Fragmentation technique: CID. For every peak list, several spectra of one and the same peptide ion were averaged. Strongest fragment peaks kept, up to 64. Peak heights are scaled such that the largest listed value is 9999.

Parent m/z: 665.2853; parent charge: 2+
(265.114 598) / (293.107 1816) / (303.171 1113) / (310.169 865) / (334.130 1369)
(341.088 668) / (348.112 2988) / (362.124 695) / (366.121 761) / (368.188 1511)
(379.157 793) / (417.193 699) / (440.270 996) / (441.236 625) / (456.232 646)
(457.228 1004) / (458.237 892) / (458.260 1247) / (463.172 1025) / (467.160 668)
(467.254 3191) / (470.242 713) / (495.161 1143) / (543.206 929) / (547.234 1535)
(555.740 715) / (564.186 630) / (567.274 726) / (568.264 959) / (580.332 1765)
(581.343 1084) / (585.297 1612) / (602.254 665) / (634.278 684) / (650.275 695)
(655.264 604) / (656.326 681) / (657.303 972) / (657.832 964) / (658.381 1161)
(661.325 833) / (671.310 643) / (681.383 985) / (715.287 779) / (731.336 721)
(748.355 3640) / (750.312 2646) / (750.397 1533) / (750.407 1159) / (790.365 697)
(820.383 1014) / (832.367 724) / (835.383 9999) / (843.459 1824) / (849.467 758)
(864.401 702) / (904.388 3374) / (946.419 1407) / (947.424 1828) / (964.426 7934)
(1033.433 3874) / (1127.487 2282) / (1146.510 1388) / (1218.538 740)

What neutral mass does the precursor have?
The value is 1328.556 Da, the product of (m/z − 1.00728) and 2.

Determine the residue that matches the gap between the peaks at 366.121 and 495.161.
Gap: 129.040 | Match: glutamate (E) | Residue mass: 129.043

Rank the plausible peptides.
DSYESYQFYK
Probability: 99%

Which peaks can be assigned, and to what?
265.114: int. YE-CO, 293.107: int. YE, 310.169: y2, 348.112: b3-H2O, 366.121: b3, 379.157: int. SYQ, 457.228: y3, 495.161: b4, 543.206: int. YESY, 555.740: y8-NH3²⁺, 564.186: b5-H2O, 567.274: y4-H2O, 568.264: y4-NH3, 585.297: y4, 602.254: int. YQFY, 731.336: y5-NH3, 748.355: y5, 835.383: y6, 946.419: y7-H2O, 964.426: y7, 1127.487: y8

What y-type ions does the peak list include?
y2, y3, y4, y5, y6, y7 and y8.